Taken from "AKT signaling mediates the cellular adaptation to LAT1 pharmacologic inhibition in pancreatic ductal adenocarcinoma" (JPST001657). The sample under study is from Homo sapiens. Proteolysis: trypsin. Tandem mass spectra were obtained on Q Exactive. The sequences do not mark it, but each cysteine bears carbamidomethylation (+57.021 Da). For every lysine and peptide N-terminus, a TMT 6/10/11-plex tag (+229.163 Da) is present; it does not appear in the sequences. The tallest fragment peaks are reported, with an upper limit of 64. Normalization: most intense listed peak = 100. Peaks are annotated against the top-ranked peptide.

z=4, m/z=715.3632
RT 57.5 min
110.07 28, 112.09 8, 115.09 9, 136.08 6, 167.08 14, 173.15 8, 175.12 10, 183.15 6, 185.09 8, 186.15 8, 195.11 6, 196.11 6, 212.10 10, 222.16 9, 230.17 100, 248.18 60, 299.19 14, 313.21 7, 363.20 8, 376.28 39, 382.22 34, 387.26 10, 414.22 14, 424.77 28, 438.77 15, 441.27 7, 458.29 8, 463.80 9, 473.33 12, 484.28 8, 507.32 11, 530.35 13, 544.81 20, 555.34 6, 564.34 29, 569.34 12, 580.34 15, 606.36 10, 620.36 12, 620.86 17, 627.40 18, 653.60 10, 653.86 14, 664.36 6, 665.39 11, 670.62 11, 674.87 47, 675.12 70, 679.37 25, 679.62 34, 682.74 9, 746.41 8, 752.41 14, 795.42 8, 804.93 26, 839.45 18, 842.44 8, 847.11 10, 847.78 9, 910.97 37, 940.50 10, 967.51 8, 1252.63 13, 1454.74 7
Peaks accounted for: y1 +K = 376.28; y2 +M = 507.32; y3 +G = 564.34; y4 +T = 665.39; y5 +S = 752.41; y6 +S = 839.45; y7 +T = 940.50; y10 +PNT = 1252.63; y13++ +LSR = 804.93; y15++ +PD = 910.97; y16++ +L = 967.51; b2-CH4SO = 441.27; b5-H3PO4++ = 414.22; R-NH3 immonium = 112.09; cleaved tag = 230.17
Possible sequences:
* M[Oxidation]QRPS[Phospho]LPDLSRPNTTSSTGMK (prob. 99%)
Modifications: oxidation on M1 and phosphorylation on S5; Chemical formula: C110[13C]8H203N32[15N]2O41PS2; Calculated mass: 2857.4233 Da; Intensity explained: 32%; Bonds covered: 11 of 20; Protein match: WAS/WASL-interacting protein family member 2 (WIPF2, Q8TF74); Residues: 151-171